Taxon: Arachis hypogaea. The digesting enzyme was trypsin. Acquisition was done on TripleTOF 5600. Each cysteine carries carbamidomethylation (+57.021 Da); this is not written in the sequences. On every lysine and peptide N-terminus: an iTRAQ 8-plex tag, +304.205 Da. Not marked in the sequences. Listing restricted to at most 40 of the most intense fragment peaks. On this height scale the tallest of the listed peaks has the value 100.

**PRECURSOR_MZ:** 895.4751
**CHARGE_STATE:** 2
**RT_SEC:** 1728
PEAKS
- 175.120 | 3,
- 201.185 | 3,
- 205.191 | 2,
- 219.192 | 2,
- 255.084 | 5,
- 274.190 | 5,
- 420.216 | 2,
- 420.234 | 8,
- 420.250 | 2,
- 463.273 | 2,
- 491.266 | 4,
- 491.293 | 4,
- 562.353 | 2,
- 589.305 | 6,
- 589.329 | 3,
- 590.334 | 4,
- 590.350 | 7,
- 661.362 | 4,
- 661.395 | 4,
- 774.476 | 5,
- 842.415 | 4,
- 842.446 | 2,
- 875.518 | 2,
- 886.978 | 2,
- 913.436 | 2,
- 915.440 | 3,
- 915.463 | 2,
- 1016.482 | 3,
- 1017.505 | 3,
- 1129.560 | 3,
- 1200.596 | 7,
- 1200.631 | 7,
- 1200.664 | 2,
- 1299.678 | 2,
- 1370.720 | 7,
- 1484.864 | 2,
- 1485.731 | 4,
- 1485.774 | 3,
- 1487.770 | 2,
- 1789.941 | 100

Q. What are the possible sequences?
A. DAVALTGGPDWEVR
ID confidence: firm, 99%

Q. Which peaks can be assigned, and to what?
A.
175.120 → y(1)
274.190 → y(2)
420.234 → b(1)
562.353 → a(3)
589.305 → y(4)
590.350 → b(3)
661.395 → b(4)
774.476 → b(5)
875.518 → b(6)
886.978 → parent-NH3++
915.440 → y(8)
1016.482 → y(9)
1129.560 → y(10)
1200.596 → y(11)
1299.678 → y(12)
1370.720 → y(13)
1789.941 → parent

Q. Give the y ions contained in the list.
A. y1, y2, y4, y8, y9, y10, y11, y12 and y13.

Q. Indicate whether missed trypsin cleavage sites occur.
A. No site was missed.

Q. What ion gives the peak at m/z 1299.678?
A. mz=1299.678; ion=y(12); description=the last 12 residues (VALTGGPDWEVR), charge 1+